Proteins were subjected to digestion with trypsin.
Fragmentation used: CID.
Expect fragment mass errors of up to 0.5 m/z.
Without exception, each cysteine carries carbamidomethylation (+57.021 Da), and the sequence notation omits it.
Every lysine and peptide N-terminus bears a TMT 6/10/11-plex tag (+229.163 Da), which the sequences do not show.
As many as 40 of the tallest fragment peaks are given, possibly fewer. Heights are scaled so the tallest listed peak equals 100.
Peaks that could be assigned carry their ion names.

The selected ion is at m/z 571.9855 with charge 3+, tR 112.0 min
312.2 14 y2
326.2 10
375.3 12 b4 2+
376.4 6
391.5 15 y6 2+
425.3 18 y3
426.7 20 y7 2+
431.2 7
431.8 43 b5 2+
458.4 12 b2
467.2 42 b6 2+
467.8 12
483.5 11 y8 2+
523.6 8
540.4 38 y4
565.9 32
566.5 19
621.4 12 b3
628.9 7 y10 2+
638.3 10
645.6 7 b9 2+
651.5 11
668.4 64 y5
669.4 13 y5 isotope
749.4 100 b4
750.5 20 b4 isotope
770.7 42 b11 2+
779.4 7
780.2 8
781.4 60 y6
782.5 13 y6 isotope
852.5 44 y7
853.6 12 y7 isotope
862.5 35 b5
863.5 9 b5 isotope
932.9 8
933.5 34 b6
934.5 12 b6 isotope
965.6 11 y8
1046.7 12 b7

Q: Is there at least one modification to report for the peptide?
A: No, none.

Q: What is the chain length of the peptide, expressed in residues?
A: It has 12 residues.

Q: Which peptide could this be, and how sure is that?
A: LDYQIALQDLHR
Chance of being right: 99%

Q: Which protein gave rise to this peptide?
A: ATP synthase subunit b (ATP5PB, A0A671TKW0), residues 243 to 254; the same sequence is also encoded elsewhere (other genes: 1).

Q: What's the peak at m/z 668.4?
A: The peak at m/z 668.4 belongs to y5, i.e. the last 5 residues (QDLHR), charge 1+.